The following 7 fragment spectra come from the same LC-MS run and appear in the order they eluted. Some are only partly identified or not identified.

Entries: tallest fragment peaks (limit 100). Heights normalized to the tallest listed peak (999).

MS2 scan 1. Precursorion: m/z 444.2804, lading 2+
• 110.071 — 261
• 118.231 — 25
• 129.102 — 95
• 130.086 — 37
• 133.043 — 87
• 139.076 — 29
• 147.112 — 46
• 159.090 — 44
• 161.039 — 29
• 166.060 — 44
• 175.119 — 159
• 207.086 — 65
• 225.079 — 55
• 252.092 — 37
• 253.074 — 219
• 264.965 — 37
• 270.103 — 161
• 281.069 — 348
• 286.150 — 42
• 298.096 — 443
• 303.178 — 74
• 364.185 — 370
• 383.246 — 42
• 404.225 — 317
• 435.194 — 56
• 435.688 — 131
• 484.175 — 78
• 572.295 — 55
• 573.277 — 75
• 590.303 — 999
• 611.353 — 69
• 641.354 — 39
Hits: unknown

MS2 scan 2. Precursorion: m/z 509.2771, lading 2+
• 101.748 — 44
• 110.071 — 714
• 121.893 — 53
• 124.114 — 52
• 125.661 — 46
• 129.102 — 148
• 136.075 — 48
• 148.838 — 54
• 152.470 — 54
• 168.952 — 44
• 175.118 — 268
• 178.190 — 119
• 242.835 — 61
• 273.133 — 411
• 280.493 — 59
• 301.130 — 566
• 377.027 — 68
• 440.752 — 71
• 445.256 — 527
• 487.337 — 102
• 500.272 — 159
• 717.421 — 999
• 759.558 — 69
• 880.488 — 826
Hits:
* HYTEAIKR - leaning, 70%
* anything else - doubtful, 30%
Peaks accounted for: 110.071 = H immonium; 136.075 = Y immonium; 175.118 = y1+; 273.133 = a2+; 301.130 = b2+; 440.752 = y7++; 487.337 = y4+; 500.272 = p-H2O++; 717.421 = y6+; 880.488 = y7+

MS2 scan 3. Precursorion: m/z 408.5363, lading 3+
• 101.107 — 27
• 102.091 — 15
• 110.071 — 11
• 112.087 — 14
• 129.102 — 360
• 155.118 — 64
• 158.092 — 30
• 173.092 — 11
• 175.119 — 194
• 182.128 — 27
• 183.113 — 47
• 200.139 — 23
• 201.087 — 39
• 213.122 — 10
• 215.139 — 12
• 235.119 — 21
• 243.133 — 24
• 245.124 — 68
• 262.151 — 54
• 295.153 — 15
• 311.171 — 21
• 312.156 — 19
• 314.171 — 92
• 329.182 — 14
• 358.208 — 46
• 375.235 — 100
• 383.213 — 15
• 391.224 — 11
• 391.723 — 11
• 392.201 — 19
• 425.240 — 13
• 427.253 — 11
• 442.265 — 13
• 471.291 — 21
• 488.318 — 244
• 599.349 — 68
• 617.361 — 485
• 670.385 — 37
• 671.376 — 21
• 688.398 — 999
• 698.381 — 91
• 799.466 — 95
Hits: no confident match

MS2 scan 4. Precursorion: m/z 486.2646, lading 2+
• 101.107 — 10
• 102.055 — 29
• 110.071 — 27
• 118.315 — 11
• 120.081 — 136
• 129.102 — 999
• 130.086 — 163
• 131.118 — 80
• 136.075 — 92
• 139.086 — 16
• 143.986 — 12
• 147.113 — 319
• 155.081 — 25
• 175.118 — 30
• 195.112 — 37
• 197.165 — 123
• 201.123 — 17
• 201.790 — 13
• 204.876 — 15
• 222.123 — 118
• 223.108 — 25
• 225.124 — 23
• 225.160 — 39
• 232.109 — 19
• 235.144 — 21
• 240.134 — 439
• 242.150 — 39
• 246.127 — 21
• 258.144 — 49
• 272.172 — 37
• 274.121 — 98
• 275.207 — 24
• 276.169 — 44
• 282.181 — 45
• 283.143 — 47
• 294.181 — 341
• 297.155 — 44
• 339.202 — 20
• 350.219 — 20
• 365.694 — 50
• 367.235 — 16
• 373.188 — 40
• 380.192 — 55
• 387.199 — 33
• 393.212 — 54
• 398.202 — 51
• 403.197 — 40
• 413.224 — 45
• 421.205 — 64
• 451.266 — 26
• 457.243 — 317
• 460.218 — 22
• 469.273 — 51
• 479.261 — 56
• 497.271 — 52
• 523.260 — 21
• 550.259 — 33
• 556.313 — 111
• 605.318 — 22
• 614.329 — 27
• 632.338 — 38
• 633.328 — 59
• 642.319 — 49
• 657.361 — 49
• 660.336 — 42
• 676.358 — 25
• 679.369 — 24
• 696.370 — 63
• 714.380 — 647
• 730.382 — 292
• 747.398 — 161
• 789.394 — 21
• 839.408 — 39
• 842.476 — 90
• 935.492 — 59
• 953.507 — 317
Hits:
* EKGTVYFK - confident, 99%
Calculated monoisotopic mass: 970.5124 Da
Matched intensity: 62%
Order taken from the database: none
Peaks accounted for: 101.107 = K immonium; 102.055 = a1+; 120.081 = F immonium; 129.102 = y1-H2O+; 130.086 = y1-NH3+; 136.075 = Y immonium; 147.113 = y1+; 201.123 = TV internal; 240.134 = b2-H2O+; 258.144 = b2+; 276.169 = y2-H2O+; 294.181 = y2+; 297.155 = b3-H2O+; 398.202 = b4-H2O+; 413.224 = y7-NH3++; 421.205 = GTVY internal; 457.243 = y3+; 497.271 = b5-H2O+; 556.313 = y4+; 657.361 = y5+; 660.336 = b6-H2O+; 696.370 = y6-H2O+; 714.380 = y6+; 842.476 = y7+

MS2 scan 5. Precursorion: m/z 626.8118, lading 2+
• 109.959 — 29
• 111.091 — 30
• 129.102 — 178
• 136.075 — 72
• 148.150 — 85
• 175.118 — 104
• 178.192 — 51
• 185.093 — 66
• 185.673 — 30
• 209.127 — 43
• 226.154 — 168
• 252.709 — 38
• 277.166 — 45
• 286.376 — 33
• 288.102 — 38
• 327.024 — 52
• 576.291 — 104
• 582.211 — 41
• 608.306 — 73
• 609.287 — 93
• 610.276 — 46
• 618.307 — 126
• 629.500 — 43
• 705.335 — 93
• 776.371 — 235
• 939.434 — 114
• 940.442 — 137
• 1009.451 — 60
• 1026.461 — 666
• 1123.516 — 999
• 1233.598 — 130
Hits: no peptide assigned

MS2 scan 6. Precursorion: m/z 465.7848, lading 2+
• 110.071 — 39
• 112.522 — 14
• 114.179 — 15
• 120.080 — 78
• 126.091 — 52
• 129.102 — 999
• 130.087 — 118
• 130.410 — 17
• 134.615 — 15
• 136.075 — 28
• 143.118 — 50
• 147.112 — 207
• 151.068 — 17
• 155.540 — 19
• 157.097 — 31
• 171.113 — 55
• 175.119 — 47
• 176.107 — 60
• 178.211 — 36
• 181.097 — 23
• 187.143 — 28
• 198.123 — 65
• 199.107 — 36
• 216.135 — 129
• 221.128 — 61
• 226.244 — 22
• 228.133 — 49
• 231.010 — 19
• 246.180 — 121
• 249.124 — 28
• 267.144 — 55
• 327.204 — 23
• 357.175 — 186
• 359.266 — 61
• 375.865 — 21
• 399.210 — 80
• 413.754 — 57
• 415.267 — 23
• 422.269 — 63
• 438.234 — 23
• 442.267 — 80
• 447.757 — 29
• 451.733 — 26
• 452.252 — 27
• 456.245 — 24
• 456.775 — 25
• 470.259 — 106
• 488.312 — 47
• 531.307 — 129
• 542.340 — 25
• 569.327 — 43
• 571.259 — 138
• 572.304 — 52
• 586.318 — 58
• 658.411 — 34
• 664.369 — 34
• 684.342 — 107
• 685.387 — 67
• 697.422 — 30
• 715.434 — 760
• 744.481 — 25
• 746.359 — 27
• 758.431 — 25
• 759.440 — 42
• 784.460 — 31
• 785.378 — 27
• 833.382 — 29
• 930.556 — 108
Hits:
* SKGGIEIVK - fairly confident, 95%
Calculated monoisotopic mass: 929.5546 Da
Matched intensity: 62%
Order taken from the database: G4-I5
Peaks accounted for: 129.102 = y1-H2O+; 130.087 = y1-NH3+; 147.112 = y1+; 198.123 = b2-H2O+; 199.107 = b2-NH3+; 216.135 = b2+; 228.133 = GGI internal; 246.180 = y2+; 357.175 = GGIE internal; 359.266 = y3+; 413.754 = y8-NH3++; 422.269 = y8++; 456.775 = p-H2O++; 488.312 = y4+; 572.304 = b6+; 658.411 = y6+; 685.387 = b7+; 697.422 = y7-H2O+; 715.434 = y7+; 784.460 = b8+; 930.556 = p+

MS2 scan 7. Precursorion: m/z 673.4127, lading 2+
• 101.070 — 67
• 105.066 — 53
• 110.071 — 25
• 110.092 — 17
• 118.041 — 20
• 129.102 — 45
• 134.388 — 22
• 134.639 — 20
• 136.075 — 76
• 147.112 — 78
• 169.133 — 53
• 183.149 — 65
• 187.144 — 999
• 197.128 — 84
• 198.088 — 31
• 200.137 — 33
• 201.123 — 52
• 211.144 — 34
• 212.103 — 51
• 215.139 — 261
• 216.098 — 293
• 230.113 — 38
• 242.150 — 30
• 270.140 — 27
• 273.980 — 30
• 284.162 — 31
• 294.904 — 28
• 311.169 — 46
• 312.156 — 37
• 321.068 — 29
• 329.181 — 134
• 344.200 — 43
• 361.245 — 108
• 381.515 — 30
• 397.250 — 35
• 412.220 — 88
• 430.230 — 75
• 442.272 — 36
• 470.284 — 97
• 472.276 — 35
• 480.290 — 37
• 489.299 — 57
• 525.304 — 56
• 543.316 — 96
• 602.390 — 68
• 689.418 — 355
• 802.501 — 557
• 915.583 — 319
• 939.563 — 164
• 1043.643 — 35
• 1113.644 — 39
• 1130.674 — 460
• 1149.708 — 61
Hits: unknown

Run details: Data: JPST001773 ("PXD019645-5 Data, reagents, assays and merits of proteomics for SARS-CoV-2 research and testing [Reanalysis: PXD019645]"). Enzyme used for proteolysis: trypsin. Mass spectrometer: Orbitrap Fusion Lumos.